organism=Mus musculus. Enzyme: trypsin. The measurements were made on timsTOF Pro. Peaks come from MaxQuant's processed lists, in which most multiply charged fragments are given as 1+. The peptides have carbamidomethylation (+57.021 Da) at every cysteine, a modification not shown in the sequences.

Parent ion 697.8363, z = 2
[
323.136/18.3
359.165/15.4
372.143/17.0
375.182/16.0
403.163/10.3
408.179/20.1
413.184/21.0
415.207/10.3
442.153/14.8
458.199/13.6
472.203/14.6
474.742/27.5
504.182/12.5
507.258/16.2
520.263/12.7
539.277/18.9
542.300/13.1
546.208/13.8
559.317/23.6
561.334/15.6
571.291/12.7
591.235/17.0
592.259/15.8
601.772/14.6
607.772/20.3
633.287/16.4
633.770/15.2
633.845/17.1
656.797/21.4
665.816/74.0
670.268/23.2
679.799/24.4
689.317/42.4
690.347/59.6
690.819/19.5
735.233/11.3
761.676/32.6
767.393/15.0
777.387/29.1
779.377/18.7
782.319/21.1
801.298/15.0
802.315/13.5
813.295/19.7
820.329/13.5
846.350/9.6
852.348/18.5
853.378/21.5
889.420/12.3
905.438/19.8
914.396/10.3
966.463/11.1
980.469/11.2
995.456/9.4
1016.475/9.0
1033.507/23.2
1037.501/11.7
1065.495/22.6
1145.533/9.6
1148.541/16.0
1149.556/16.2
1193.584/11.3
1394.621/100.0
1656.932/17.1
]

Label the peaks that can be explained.
690.35: y6, 777.39: y7, 905.44: y8, 1033.51: y9, 1148.54: y10, 889.42: b8, 1016.48: y9-NH3, 689.32: prec-NH3++

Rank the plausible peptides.
VFDQQSSPMVTR - near certain, 99%

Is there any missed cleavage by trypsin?
None present.

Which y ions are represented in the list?
y6, y7, y8, y9 and y10.

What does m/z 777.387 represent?
The ion at m/z 777.387 is y7, corresponding to the last 7 residues (SSPMVTR), charge 1+.

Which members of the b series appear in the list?
b8.